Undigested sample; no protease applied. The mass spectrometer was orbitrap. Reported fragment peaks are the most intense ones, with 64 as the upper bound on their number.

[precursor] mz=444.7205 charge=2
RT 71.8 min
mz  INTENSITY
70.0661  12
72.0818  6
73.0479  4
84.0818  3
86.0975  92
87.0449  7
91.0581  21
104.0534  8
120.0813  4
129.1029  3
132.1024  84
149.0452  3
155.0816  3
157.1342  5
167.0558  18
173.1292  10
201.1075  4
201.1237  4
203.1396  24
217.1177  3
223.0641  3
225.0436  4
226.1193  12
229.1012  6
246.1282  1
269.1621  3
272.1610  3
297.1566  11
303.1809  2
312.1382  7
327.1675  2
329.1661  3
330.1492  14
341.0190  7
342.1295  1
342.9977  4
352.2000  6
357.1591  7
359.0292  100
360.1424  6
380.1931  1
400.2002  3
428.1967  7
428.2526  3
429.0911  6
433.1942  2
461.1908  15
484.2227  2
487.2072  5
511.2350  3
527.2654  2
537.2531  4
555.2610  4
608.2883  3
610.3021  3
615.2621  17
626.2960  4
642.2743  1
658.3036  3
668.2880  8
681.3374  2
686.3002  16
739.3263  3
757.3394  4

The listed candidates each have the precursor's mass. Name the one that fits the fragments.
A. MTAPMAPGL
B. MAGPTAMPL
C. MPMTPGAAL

(C)
b and y ions matched: 2 for A, 3 for B and 9 for C.

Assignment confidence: near certain, 99%
Ion assignments:
70.0661,immonium P
86.0975,immonium L/I
104.0534,immonium M
132.1024,y1
155.0816,int. PG
201.1075,a2
203.1396,y2
226.1193,int. PGA
229.1012,b2
297.1566,int. PGAA
312.1382,int. PMT-18
327.1675,int. TPGA
330.1492,int. PMT
342.1295,b3-18
360.1424,b3
428.2526,y5
433.1942,a4
461.1908,b4
484.2227,int. PMTPG
555.2610,int. PMTPGA
615.2621,b6
658.3036,a7
668.2880,b7-18
686.3002,b7
739.3263,b8-18
757.3394,b8